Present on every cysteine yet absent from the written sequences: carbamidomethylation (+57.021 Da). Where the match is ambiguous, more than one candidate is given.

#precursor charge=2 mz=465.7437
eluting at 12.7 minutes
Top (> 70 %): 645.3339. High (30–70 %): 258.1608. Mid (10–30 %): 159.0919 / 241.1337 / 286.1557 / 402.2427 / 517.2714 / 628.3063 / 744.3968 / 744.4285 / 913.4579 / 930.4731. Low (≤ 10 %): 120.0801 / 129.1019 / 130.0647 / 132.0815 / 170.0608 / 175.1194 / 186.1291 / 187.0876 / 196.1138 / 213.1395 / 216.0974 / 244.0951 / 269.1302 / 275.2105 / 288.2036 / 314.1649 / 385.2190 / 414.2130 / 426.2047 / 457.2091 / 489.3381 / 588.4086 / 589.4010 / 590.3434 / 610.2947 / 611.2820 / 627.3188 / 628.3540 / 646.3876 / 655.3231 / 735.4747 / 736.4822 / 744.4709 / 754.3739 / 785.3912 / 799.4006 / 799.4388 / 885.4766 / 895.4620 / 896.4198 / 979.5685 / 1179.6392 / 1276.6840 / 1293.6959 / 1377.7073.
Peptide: WVQDNIR
Assignment confidence: confident
Modifications: none
Monoisotopic mass: 929.4719 Da
Mass error: +1.0 ppm
Share of listed intensity explained: 66%
Measured neutral mass: 929.473 Da
Order not shown by the fragments: none
Peak annotations: 175.1194: y1; 288.2036: y2; 402.2427: y3; 517.2714: y4; 645.3339: y5; 744.3968: y6; 286.1557: b2; 414.2130: b3; 385.2190: y3-NH3; 627.3188: y5-H2O; 628.3063: y5-NH3; 314.1649: y5-H2O 2+; 258.1608: a2; 930.4731: prec; 216.0974: QD-CO internal; 244.0951: QD internal; 159.0919: imm W

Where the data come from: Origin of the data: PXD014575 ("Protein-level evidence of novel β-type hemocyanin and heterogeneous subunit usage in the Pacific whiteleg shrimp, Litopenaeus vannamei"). Organism: Penaeus vannamei. Sample conditions: material: hemolymph. Digestion: trypsin. Measurements were performed with TripleTOF 5600 as the instrument.